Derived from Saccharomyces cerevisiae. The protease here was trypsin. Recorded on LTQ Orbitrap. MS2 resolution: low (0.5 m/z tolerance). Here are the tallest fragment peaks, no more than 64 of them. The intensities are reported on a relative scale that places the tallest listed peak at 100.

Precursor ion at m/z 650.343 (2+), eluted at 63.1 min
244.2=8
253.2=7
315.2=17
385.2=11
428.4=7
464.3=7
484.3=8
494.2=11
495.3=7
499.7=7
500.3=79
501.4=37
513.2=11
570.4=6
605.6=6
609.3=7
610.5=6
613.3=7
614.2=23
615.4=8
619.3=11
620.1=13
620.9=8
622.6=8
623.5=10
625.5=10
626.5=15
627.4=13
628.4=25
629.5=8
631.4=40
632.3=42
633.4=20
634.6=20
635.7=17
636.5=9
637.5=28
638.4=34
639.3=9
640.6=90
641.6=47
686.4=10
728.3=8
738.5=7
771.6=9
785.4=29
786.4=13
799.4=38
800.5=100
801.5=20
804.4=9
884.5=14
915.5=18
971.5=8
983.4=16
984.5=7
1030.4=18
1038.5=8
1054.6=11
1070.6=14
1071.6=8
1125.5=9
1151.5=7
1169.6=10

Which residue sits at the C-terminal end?
Arginine, R.

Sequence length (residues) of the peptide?
A total of 10 residues.

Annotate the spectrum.
800.5 = y6; 915.5 = y7; 1030.4 = y8; 385.2 = b3; 500.3 = b4; 686.4 = b5; 799.4 = b6; 1125.5 = b9; 484.3 = y4-NH3; 1169.6 = y9-NH3; 253.2 = b2-NH3; 801.5 = y6 13C

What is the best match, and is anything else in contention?
IRDDWIPTQR (0.99)

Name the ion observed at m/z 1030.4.
The peak at m/z 1030.4 is the ion y8, which here means the last 8 residues (DDWIPTQR), charge 1+.

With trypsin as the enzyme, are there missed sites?
1; cleavage was missed after R2.

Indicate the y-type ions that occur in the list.
y6, y7 and y8.

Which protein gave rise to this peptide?
Ribosome quality control complex subunit 1 (RQC1, Q05468), residues 275 to 284.